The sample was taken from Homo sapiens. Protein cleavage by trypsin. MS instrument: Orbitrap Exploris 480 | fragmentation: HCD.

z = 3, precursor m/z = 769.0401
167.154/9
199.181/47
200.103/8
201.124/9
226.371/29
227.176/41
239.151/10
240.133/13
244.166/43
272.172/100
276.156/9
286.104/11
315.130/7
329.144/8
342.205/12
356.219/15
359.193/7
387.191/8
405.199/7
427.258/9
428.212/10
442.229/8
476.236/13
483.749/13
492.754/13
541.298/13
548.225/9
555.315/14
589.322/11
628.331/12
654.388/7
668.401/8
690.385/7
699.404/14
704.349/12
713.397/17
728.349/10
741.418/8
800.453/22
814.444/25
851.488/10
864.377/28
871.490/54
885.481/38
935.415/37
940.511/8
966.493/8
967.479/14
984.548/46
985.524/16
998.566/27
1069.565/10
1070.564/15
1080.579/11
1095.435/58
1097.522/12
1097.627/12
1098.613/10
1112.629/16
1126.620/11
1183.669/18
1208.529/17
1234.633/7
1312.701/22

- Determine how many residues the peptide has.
  20 amino acid residues.

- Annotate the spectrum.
  239.151 b2-H2O, 240.133 b2-NH3, 276.156 y2, 342.205 internal-DLL, 387.191 y3-H2O, 405.199 y3, 476.236 y4, 483.749 b9-H2O 2+, 492.754 b9 2+, 548.225 y9 2+, 589.322 y5, 704.349 y6, 864.377 y7, 935.415 y8, 966.493 b9-H2O, 967.479 b9-NH3, 1095.435 y9, 1208.529 y10

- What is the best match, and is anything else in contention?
  * QKPISIDSDLLC[+57.0215]AC[+57.0215]DLAEEK - firm, 99%
Likely also present: LLEAQIATGGIIDPK [z=2] - 227.176 b2, 244.166 y2, 356.219 b3, 359.193 y3, 427.258 b4, 555.315 b5, 668.401 b6, 699.404 y7, 800.453 y8, 871.490 y9, 1112.629 y11, 1183.669 y12